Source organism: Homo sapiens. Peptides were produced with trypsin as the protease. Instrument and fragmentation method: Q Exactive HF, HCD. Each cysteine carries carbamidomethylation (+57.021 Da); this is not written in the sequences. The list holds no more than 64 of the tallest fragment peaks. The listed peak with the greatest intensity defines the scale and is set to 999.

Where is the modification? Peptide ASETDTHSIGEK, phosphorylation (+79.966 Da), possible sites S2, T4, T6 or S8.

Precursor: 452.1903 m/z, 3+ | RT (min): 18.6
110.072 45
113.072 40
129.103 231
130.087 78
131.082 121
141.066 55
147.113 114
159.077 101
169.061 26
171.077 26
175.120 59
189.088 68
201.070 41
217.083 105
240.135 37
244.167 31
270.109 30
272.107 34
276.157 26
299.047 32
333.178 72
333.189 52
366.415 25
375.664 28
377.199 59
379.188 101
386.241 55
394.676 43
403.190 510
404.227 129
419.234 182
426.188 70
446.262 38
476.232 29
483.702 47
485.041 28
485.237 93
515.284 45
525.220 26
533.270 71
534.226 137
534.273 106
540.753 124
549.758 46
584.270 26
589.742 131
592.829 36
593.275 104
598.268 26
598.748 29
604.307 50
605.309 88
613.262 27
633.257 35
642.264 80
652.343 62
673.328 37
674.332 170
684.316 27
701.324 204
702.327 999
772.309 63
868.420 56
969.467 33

Site: S8. Peptide: ASETDTHS[Phospho]IGEK. The fragment evidence, y(6) 2+ at 375.664 and y(5) at 613.262, agrees with S8 but not with T6. y(6) 2+ at 375.664, y(7) 2+ at 426.188 and y(8) 2+ at 483.702 will fit S8 but will not fit T4. With the modification on S8 there is a fit to b(2) at 159.077, y(7) 2+ at 426.188 and y(9) 2+ at 534.226; with it on S2 there is not.

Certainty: near certain, 99%
Peaks accounted for: y(1)-H2O 129.103 | y(9) 2+ 534.226 | y(10)-H2O 2+ 589.742 | a(2) 131.082 | y(1) 147.113 | y(11)-H3PO4 2+ 593.275 | b(2) 159.077 | y(9)-H3PO4 2+ 485.237 | y(11) 2+ 642.264 | y(1)-NH3 130.087 | y(3) 333.178 | y(7) 2+ 426.188 | y(6)-H3PO4 652.343 | y(7)-H3PO4 2+ 377.199 | y(8)-H3PO4 868.420 | b(2)-H2O 141.066 | y(8) 2+ 483.702 | y(10)-H3PO4 2+ 549.758 | Imm-H 110.072 | y(5)-H3PO4 515.284 | y(4) 446.262 | y(11)-H2O 2+ 633.257 | y(9)-H3PO4 969.467 | b(3)-H2O 270.109 | y(10) 2+ 598.748 | y(6) 2+ 375.664 | y(5) 613.262 | y(9)-H2O 2+ 525.220 | y(2) 276.157